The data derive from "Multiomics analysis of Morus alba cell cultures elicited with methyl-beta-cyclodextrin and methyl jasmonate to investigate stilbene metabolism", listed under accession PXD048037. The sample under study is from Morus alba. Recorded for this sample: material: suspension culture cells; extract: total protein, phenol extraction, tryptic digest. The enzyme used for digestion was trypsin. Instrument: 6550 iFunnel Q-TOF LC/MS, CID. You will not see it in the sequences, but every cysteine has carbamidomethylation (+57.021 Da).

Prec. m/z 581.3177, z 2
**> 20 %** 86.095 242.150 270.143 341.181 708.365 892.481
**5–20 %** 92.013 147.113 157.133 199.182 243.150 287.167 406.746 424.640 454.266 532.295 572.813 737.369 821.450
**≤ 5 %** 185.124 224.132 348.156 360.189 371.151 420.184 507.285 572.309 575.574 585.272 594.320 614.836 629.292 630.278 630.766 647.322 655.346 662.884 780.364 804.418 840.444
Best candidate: (+27.99)-AGIALNSNFVK, highly likely, 85%
Monoisotopic mass: 1160.6190 Da
Share of listed intensity explained: 72%
Bonds covered: 6 of 10
Source protein: Glyceraldehyde-3-phosphate dehydrogenase (L484_006727, W9RTC6)
Protein positions: 304-314
Precursor neutral mass: 1160.621 Da
Order taken from the database: A1-I3, N8-V10
Annotated peaks:
y1 +K	147.11
y4 +NFV	507.29
y5 +S	594.32
y6 +N	708.37
y7 +L	821.45
y8 +A	892.48
b3 +(+27.99)-AGI	270.14
b4 +A	341.18
b5 +L	454.27
b7 +NS	655.35
y7-NH3	804.42
a3	242.15
parent-H2O²⁺	572.31
parent-NH3²⁺	572.81
imm. L/I	86.10